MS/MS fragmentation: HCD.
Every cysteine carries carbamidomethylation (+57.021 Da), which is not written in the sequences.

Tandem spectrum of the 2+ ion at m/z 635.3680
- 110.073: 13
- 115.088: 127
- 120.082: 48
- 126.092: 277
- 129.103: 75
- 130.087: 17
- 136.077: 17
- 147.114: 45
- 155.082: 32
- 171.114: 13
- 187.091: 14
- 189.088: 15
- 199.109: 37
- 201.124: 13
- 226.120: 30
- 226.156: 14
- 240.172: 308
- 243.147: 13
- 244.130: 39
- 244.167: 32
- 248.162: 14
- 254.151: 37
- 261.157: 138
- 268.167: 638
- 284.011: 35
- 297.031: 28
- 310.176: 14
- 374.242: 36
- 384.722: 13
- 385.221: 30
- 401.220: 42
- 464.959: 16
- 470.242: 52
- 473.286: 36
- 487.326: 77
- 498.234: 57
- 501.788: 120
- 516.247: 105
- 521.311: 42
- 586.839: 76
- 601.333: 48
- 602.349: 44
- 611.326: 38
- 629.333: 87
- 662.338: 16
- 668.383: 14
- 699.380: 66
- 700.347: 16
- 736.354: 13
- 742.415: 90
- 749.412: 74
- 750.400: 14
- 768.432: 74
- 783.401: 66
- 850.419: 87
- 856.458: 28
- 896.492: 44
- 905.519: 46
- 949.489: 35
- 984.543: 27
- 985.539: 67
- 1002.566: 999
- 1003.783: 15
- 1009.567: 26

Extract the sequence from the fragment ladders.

Precursor at m/z 635.3680 and 2+, hence neutral mass 1268.721 Da.

The y ions, taken from the C-terminus, build up from water plus a proton (19.018):
y1 147.114: +128.096 = K
y2 261.157: +114.043 = N
y3 374.242: +113.085 = L/I
y4 487.326: +113.084 = L/I
y5 602.349: +115.023 = D
y ion 905.519: +303.170 = perhaps F + R (order unknown)
y ion 1002.566: +97.047 = P
Step from the last y ion to MH+: 267.16 = a stretch that the mass alone does not identify

Take a proton (1.007) as the start and read the b series from the N-terminus:
b ion 268.167: +267.160 = a stretch that the mass alone does not identify
b ion 521.311: +253.144 = perhaps P + R (order unknown)
b ion 668.383: +147.072 = F
b ion 783.401: +115.018 = D
b ion 896.492: +113.091 = L/I
Final b -> MH+ less water: 355.23 = a stretch that the mass alone does not identify

b 521.311 plus y 905.519 differs from the neutral mass plus two protons by 156.09 = perhaps R, or G + V (order unknown)

Combined: [267.160 Da]P[156.09 Da]FDLLNK. These steps give only the mass of each gap. L stands for leucine or isoleucine, which have the same mass.

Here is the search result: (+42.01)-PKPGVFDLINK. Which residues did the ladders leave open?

(+42.01)-PK weighs 267.158, for the gap of 267.160.
GV weighs 156.090, for the gap of 156.09.
The whole peptide comes to 1268.713 Da, against 1268.721 measured.

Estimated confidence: 0.99
Fragment ions: 147.114 [y1], 261.157 [y2], 374.242 [y3], 487.326 [y4], 602.349 [y5], 905.519 [y8], 1002.566 [y9], 501.788 [y9^2+], 268.167 [b2], 521.311 [b5], 668.383 [b6], 783.401 [b7], 896.492 [b8], 129.103 [y1-18], 130.087 [y1-17], 243.147 [y2-18], 244.130 [y2-17], 985.539 [y9-17], 240.172 [a2], 155.082 [internal PG], 226.156 [internal KP], 254.151 [internal PGV], 401.220 [internal PGVF], 516.247 [internal PGVFD], 629.333 [internal PGVFDL], 120.082 [imm. F]